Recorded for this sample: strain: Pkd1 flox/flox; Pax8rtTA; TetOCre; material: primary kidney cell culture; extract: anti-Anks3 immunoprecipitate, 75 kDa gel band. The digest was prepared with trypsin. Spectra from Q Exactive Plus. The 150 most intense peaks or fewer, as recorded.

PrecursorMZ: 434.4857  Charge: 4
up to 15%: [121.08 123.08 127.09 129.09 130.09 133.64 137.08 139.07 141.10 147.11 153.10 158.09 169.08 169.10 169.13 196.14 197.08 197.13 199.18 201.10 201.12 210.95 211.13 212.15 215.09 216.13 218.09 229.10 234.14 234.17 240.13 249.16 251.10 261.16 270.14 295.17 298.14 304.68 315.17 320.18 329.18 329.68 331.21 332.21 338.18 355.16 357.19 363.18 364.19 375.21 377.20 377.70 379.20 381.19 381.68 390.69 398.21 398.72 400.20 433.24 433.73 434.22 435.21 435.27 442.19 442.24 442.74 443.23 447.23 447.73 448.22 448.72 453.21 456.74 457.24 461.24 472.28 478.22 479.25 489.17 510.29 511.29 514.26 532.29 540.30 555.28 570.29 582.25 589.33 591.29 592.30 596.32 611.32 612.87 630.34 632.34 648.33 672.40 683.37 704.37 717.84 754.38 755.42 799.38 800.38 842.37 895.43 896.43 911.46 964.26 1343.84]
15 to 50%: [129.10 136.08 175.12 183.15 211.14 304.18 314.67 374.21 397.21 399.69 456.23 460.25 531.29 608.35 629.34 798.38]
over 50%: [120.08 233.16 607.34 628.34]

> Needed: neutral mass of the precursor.
In daltons, 1733.914, from (m/z − 1.00728) × 4.

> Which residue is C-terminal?
R = arginine.

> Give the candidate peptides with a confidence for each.
PMKPAASDLPVPAEGVR (secure)

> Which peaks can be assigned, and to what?
158.09  y1-NH3
175.12  y1
201.10  a2
229.10  b2
240.13  internal-PAA
298.14  internal-PAE
314.67  y6++
315.17  y6++ M+1
331.21  y3
332.21  y3 M+1
355.16  internal-PAEG
357.19  b3
390.69  b8-H2O++
397.21  internal-VPAE
398.21  internal-VPAE M+1
399.69  b8++
400.20  b8++ M+1
442.24  y4-H2O
447.23  b9-H2O++
447.73  b9-H2O++ M+1
456.23  b9++
456.74  b9++ M+1
457.24  b9++ M+2
460.25  y4
514.26  y5-NH3
531.29  y5
532.29  y5 M+1
596.32  b6
611.32  y6-NH3
628.34  y6
629.34  y6 M+1
630.34  y6 M+2
632.34  y13-H2O++
798.38  b8
799.38  b8 M+1
800.38  b8 M+2
911.46  b9

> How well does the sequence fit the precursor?
From the calculated m/z, 434.4856, an error of +0.1 ppm follows.